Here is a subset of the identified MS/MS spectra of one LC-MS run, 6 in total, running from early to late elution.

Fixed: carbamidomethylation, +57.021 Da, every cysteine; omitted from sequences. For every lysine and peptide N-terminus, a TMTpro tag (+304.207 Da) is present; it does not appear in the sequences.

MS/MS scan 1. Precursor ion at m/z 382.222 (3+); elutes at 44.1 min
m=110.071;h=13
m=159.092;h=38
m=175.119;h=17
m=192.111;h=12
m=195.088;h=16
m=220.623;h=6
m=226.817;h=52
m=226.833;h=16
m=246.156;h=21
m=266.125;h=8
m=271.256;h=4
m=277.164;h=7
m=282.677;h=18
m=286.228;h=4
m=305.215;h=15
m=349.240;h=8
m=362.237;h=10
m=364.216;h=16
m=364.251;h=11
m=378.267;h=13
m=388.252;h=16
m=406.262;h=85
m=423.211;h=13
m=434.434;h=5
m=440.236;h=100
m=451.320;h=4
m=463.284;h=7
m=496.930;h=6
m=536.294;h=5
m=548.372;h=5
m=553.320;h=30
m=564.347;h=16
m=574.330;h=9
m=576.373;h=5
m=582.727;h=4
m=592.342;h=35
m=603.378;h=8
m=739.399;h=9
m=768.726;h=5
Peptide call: TWLGHAR
Match probability: 99%
Calculated monoisotopic mass: 1143.6474 Da
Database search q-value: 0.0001
Organism: Bdellovibrio bacteriovorus
Observed mass: 1143.644 Da
Residues whose order the peaks leave open: none
Assigned peaks:
m=110.071;h=13 Imm-H
m=159.092;h=38 Imm-W
m=175.119;h=17 y(1)
m=192.111;h=12 y(3)++
m=195.088;h=16 internal-GH
m=220.623;h=6 y(4)++
m=226.817;h=52 ?
m=226.833;h=16 ?
m=246.156;h=21 y(2)
m=266.125;h=8 internal-GHA
m=271.256;h=4 ?
m=277.164;h=7 y(5)++
m=282.677;h=18 ?
m=286.228;h=4 ?
m=305.215;h=15 tag ion
m=349.240;h=8 ?
m=362.237;h=10 ?
m=364.216;h=16 ?
m=364.251;h=11 ?
m=378.267;h=13 a(1)
m=388.252;h=16 ?
m=406.262;h=85 b(1)
m=423.211;h=13 y(4)-NH3
m=434.434;h=5 ?
m=440.236;h=100 y(4)
m=451.320;h=4 ?
m=463.284;h=7 ?
m=496.930;h=6 ?
m=536.294;h=5 y(5)-NH3
m=548.372;h=5 ?
m=553.320;h=30 y(5)
m=564.347;h=16 a(2)
m=574.330;h=9 b(2)-H2O
m=576.373;h=5 ?
m=582.727;h=4 ?
m=592.342;h=35 b(2)
m=603.378;h=8 ?
m=739.399;h=9 y(6)
m=768.726;h=5 ?

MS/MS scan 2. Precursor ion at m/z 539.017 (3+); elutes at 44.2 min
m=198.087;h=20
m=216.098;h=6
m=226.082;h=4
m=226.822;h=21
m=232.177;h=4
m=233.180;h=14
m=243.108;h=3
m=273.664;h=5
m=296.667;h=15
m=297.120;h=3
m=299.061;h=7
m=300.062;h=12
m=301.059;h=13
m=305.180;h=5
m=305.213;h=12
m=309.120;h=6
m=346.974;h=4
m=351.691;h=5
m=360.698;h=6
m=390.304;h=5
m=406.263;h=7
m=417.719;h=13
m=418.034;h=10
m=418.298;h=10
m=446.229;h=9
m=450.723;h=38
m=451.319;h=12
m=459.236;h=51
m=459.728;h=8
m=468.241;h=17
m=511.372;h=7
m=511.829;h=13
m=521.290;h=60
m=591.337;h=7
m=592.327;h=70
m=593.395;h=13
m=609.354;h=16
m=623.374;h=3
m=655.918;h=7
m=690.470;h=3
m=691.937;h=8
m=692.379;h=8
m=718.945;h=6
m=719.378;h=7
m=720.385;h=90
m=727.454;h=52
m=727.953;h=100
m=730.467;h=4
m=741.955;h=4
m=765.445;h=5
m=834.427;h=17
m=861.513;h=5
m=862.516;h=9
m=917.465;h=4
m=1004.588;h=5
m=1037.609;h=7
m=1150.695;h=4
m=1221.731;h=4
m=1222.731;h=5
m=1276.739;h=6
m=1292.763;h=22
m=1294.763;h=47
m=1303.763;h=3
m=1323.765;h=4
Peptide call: IKGDAAK
Match probability: 90%
Calculated monoisotopic mass: 1614.0286 Da
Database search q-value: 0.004
Organism: Bdellovibrio bacteriovorus
Observed mass: 1614.029 Da
Residues whose order the peaks leave open: G3-D4
Assigned peaks:
m=198.087;h=20 ?
m=216.098;h=6 ?
m=226.082;h=4 ?
m=226.822;h=21 ?
m=232.177;h=4 ?
m=233.180;h=14 ?
m=243.108;h=3 ?
m=273.664;h=5 ?
m=296.667;h=15 ?
m=297.120;h=3 ?
m=299.061;h=7 ?
m=300.062;h=12 ?
m=301.059;h=13 ?
m=305.180;h=5 ?
m=305.213;h=12 tag ion
m=309.120;h=6 ?
m=346.974;h=4 ?
m=351.691;h=5 ?
m=360.698;h=6 ?
m=390.304;h=5 a(1)
m=406.263;h=7 ?
m=417.719;h=13 ?
m=418.034;h=10 ?
m=418.298;h=10 b(1)
m=446.229;h=9 ?
m=450.723;h=38 ?
m=451.319;h=12 y(1)
m=459.236;h=51 ?
m=459.728;h=8 ?
m=468.241;h=17 ?
m=511.372;h=7 ?
m=511.829;h=13 b(4)++
m=521.290;h=60 ?
m=591.337;h=7 ?
m=592.327;h=70 ?
m=593.395;h=13 y(3)
m=609.354;h=16 ?
m=623.374;h=3 ?
m=655.918;h=7 ?
m=690.470;h=3 ?
m=691.937;h=8 ?
m=692.379;h=8 ?
m=718.945;h=6 ?
m=719.378;h=7 ?
m=720.385;h=90 ?
m=727.454;h=52 ?
m=727.953;h=100 ?
m=730.467;h=4 ?
m=741.955;h=4 ?
m=765.445;h=5 y(5)
m=834.427;h=17 ?
m=861.513;h=5 ?
m=862.516;h=9 ?
m=917.465;h=4 ?
m=1004.588;h=5 ?
m=1037.609;h=7 ?
m=1150.695;h=4 ?
m=1221.731;h=4 ?
m=1222.731;h=5 ?
m=1276.739;h=6 ?
m=1292.763;h=22 ?
m=1294.763;h=47 ?
m=1303.763;h=3 ?
m=1323.765;h=4 ?

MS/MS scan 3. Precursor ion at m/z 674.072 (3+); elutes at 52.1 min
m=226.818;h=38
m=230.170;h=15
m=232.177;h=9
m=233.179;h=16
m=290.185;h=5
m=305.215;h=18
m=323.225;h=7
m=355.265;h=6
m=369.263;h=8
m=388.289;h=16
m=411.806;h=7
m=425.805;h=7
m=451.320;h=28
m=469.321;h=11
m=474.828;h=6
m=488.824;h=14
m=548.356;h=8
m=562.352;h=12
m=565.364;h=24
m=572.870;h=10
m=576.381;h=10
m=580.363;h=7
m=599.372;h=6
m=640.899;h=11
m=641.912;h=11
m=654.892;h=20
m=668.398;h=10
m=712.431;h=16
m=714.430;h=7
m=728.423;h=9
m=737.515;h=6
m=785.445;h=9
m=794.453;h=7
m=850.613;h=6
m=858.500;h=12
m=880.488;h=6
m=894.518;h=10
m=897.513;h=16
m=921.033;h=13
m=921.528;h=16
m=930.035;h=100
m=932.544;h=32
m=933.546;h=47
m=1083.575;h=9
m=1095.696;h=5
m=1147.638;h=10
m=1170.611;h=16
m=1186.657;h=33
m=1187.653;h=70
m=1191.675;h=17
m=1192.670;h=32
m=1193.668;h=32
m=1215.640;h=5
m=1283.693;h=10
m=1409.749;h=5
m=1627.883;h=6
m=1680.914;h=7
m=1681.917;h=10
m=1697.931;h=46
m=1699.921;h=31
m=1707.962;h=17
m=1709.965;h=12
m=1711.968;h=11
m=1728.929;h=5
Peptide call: KLSGEGQFNK
Match probability: 99%
Calculated monoisotopic mass: 2019.1935 Da
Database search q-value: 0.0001
Organism: Bdellovibrio bacteriovorus
Observed mass: 2019.194 Da
Residues whose order the peaks leave open: G4-E5, G6-Q7
Assigned peaks:
m=226.818;h=38 ?
m=230.170;h=15 ?
m=232.177;h=9 ?
m=233.179;h=16 ?
m=290.185;h=5 ?
m=305.215;h=18 tag ion
m=323.225;h=7 ?
m=355.265;h=6 ?
m=369.263;h=8 b(1)++
m=388.289;h=16 ?
m=411.806;h=7 ?
m=425.805;h=7 b(2)++
m=451.320;h=28 y(1)
m=469.321;h=11 b(3)++
m=474.828;h=6 ?
m=488.824;h=14 b(4)-H2O++
m=548.356;h=8 ?
m=562.352;h=12 b(5)++
m=565.364;h=24 y(2)
m=572.870;h=10 ?
m=576.381;h=10 ?
m=580.363;h=7 ?
m=599.372;h=6 ?
m=640.899;h=11 ?
m=641.912;h=11 ?
m=654.892;h=20 b(7)++
m=668.398;h=10 precursor-NH3+++
m=712.431;h=16 y(3)
m=714.430;h=7 ?
m=728.423;h=9 b(8)++
m=737.515;h=6 b(1)
m=785.445;h=9 b(9)++
m=794.453;h=7 ?
m=850.613;h=6 ?
m=858.500;h=12 ?
m=880.488;h=6 y(5)-NH3
m=894.518;h=10 ?
m=897.513;h=16 y(5)
m=921.033;h=13 ?
m=921.528;h=16 ?
m=930.035;h=100 ?
m=932.544;h=32 ?
m=933.546;h=47 ?
m=1083.575;h=9 y(7)
m=1095.696;h=5 ?
m=1147.638;h=10 ?
m=1170.611;h=16 y(8)
m=1186.657;h=33 ?
m=1187.653;h=70 ?
m=1191.675;h=17 ?
m=1192.670;h=32 ?
m=1193.668;h=32 ?
m=1215.640;h=5 ?
m=1283.693;h=10 y(9)
m=1409.749;h=5 ?
m=1627.883;h=6 ?
m=1680.914;h=7 ?
m=1681.917;h=10 ?
m=1697.931;h=46 ?
m=1699.921;h=31 ?
m=1707.962;h=17 ?
m=1709.965;h=12 ?
m=1711.968;h=11 ?
m=1728.929;h=5 ?

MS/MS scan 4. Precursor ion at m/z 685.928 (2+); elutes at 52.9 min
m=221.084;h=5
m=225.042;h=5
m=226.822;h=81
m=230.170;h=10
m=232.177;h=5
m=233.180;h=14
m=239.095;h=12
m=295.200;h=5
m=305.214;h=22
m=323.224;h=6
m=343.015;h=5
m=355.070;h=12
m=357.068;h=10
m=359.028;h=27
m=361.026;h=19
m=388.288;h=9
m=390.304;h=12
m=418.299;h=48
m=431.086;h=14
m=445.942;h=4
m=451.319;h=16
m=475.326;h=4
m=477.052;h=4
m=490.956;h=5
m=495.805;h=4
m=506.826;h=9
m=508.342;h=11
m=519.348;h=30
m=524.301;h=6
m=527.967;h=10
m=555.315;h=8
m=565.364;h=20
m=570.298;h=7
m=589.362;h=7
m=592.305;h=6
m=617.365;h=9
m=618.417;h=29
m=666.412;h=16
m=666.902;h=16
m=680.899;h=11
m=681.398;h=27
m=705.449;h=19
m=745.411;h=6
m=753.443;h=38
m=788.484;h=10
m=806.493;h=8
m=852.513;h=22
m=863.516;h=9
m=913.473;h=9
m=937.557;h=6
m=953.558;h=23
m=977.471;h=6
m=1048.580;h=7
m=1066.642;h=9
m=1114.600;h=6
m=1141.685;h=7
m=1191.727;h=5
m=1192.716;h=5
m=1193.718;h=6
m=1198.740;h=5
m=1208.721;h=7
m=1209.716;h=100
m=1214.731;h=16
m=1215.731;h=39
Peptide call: LTVSTGGK
Match probability: 99%
Calculated monoisotopic mass: 1369.8426 Da
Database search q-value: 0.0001
Organism: Bdellovibrio bacteriovorus
Observed mass: 1369.841 Da
Residues whose order the peaks leave open: none
Assigned peaks:
m=221.084;h=5 ?
m=225.042;h=5 ?
m=226.822;h=81 ?
m=230.170;h=10 ?
m=232.177;h=5 ?
m=233.180;h=14 ?
m=239.095;h=12 ?
m=295.200;h=5 ?
m=305.214;h=22 tag ion
m=323.224;h=6 ?
m=343.015;h=5 ?
m=355.070;h=12 ?
m=357.068;h=10 ?
m=359.028;h=27 ?
m=361.026;h=19 ?
m=388.288;h=9 ?
m=390.304;h=12 a(1)
m=418.299;h=48 b(1)
m=431.086;h=14 ?
m=445.942;h=4 ?
m=451.319;h=16 y(1)
m=475.326;h=4 ?
m=477.052;h=4 ?
m=490.956;h=5 ?
m=495.805;h=4 ?
m=506.826;h=9 ?
m=508.342;h=11 y(2)
m=519.348;h=30 b(2)
m=524.301;h=6 ?
m=527.967;h=10 ?
m=555.315;h=8 ?
m=565.364;h=20 y(3)
m=570.298;h=7 ?
m=589.362;h=7 ?
m=592.305;h=6 ?
m=617.365;h=9 ?
m=618.417;h=29 b(3)
m=666.412;h=16 y(4)
m=666.902;h=16 ?
m=680.899;h=11 ?
m=681.398;h=27 ?
m=705.449;h=19 b(4)
m=745.411;h=6 ?
m=753.443;h=38 y(5)
m=788.484;h=10 b(5)-H2O
m=806.493;h=8 b(5)
m=852.513;h=22 y(6)
m=863.516;h=9 b(6)
m=913.473;h=9 ?
m=937.557;h=6 ?
m=953.558;h=23 y(7)
m=977.471;h=6 ?
m=1048.580;h=7 ?
m=1066.642;h=9 ?
m=1114.600;h=6 ?
m=1141.685;h=7 ?
m=1191.727;h=5 ?
m=1192.716;h=5 ?
m=1193.718;h=6 ?
m=1198.740;h=5 ?
m=1208.721;h=7 ?
m=1209.716;h=100 ?
m=1214.731;h=16 ?
m=1215.731;h=39 ?

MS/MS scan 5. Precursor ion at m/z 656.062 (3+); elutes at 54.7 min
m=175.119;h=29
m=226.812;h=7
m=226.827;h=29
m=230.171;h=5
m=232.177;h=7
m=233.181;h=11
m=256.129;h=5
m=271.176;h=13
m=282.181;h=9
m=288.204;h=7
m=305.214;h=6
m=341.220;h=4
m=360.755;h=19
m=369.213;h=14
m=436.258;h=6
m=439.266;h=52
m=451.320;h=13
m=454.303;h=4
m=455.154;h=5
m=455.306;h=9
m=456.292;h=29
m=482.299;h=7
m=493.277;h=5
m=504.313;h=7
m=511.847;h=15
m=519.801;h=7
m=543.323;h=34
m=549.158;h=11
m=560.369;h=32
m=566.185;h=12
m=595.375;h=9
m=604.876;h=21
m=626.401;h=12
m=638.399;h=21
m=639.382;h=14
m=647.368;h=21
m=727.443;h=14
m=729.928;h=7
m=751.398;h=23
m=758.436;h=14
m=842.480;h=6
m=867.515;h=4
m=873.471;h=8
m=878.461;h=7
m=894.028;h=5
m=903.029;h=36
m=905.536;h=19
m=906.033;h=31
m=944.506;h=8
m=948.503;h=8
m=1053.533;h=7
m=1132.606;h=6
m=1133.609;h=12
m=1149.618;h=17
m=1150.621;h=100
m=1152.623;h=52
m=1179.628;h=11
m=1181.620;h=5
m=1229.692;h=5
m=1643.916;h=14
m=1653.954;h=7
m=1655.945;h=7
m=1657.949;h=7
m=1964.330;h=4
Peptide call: KATLADYSGK
Match probability: 90%
Calculated monoisotopic mass: 1965.1717 Da
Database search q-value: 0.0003
Organism: Bdellovibrio bacteriovorus
Observed mass: 1965.164 Da
Residues whose order the peaks leave open: A2-T3
Assigned peaks:
m=175.119;h=29 ?
m=226.812;h=7 ?
m=226.827;h=29 ?
m=230.171;h=5 ?
m=232.177;h=7 ?
m=233.181;h=11 ?
m=256.129;h=5 ?
m=271.176;h=13 ?
m=282.181;h=9 ?
m=288.204;h=7 ?
m=305.214;h=6 tag ion
m=341.220;h=4 ?
m=360.755;h=19 ?
m=369.213;h=14 ?
m=436.258;h=6 ?
m=439.266;h=52 ?
m=451.320;h=13 y(1)
m=454.303;h=4 ?
m=455.154;h=5 ?
m=455.306;h=9 b(3)++
m=456.292;h=29 ?
m=482.299;h=7 ?
m=493.277;h=5 ?
m=504.313;h=7 ?
m=511.847;h=15 b(4)++
m=519.801;h=7 ?
m=543.323;h=34 ?
m=549.158;h=11 ?
m=560.369;h=32 ?
m=566.185;h=12 ?
m=595.375;h=9 y(3)
m=604.876;h=21 b(6)++
m=626.401;h=12 ?
m=638.399;h=21 ?
m=639.382;h=14 ?
m=647.368;h=21 ?
m=727.443;h=14 ?
m=729.928;h=7 b(8)++
m=751.398;h=23 ?
m=758.436;h=14 y(4)
m=842.480;h=6 ?
m=867.515;h=4 ?
m=873.471;h=8 y(5)
m=878.461;h=7 ?
m=894.028;h=5 ?
m=903.029;h=36 ?
m=905.536;h=19 ?
m=906.033;h=31 ?
m=944.506;h=8 y(6)
m=948.503;h=8 ?
m=1053.533;h=7 ?
m=1132.606;h=6 ?
m=1133.609;h=12 ?
m=1149.618;h=17 ?
m=1150.621;h=100 ?
m=1152.623;h=52 ?
m=1179.628;h=11 ?
m=1181.620;h=5 ?
m=1229.692;h=5 y(9)
m=1643.916;h=14 ?
m=1653.954;h=7 ?
m=1655.945;h=7 ?
m=1657.949;h=7 ?
m=1964.330;h=4 ?

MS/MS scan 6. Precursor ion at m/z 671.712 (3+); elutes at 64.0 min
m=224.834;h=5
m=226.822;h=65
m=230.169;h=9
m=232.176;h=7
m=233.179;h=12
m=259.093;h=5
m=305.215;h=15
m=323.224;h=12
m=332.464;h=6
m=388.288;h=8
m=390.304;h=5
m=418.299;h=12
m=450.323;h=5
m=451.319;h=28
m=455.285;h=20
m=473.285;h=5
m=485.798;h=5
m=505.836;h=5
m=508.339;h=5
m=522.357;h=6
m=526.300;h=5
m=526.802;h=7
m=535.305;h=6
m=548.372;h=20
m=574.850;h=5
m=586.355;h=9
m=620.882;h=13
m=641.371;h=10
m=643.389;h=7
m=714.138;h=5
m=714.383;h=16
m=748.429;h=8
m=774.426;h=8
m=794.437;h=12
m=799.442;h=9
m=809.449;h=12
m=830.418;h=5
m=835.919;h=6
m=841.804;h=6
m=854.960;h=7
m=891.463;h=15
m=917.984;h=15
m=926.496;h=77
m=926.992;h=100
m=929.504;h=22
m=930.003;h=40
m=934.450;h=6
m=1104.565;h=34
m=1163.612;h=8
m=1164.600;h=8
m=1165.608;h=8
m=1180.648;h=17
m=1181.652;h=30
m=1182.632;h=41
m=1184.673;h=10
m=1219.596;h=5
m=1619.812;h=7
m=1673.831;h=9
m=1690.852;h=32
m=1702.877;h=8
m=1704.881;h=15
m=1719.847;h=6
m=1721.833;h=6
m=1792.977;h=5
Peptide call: GKDLGCMGIGLGAR
Match probability: 90%
Calculated monoisotopic mass: 2012.1156 Da
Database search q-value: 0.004
Organism: Bdellovibrio bacteriovorus
Observed mass: 2012.114 Da
Residues whose order the peaks leave open: G1-K2, L4-G5, L11-R14
Assigned peaks:
m=224.834;h=5 ?
m=226.822;h=65 ?
m=230.169;h=9 ?
m=232.176;h=7 ?
m=233.179;h=12 ?
m=259.093;h=5 ?
m=305.215;h=15 tag ion
m=323.224;h=12 ?
m=332.464;h=6 ?
m=388.288;h=8 ?
m=390.304;h=5 ?
m=418.299;h=12 ?
m=450.323;h=5 ?
m=451.319;h=28 ?
m=455.285;h=20 b(3)++
m=473.285;h=5 y(5)
m=485.798;h=5 ?
m=505.836;h=5 ?
m=508.339;h=5 ?
m=522.357;h=6 ?
m=526.300;h=5 ?
m=526.802;h=7 ?
m=535.305;h=6 ?
m=548.372;h=20 ?
m=574.850;h=5 ?
m=586.355;h=9 ?
m=620.882;h=13 ?
m=641.371;h=10 ?
m=643.389;h=7 y(7)
m=714.138;h=5 ?
m=714.383;h=16 b(8)++
m=748.429;h=8 ?
m=774.426;h=8 y(8)
m=794.437;h=12 ?
m=799.442;h=9 b(10)++
m=809.449;h=12 ?
m=830.418;h=5 ?
m=835.919;h=6 ?
m=841.804;h=6 ?
m=854.960;h=7 ?
m=891.463;h=15 ?
m=917.984;h=15 ?
m=926.496;h=77 ?
m=926.992;h=100 ?
m=929.504;h=22 ?
m=930.003;h=40 ?
m=934.450;h=6 y(9)
m=1104.565;h=34 y(11)
m=1163.612;h=8 ?
m=1164.600;h=8 ?
m=1165.608;h=8 ?
m=1180.648;h=17 ?
m=1181.652;h=30 ?
m=1182.632;h=41 ?
m=1184.673;h=10 ?
m=1219.596;h=5 y(12)
m=1619.812;h=7 ?
m=1673.831;h=9 ?
m=1690.852;h=32 ?
m=1702.877;h=8 ?
m=1704.881;h=15 ?
m=1719.847;h=6 ?
m=1721.833;h=6 ?
m=1792.977;h=5 ?

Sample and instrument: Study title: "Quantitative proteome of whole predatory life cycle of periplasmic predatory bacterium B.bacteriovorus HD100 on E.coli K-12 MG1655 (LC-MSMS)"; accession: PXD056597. The sample is from Bdellovibrio bacteriovorus HD100. Protease for the digest: trypsin. Run on Orbitrap Fusion Lumos.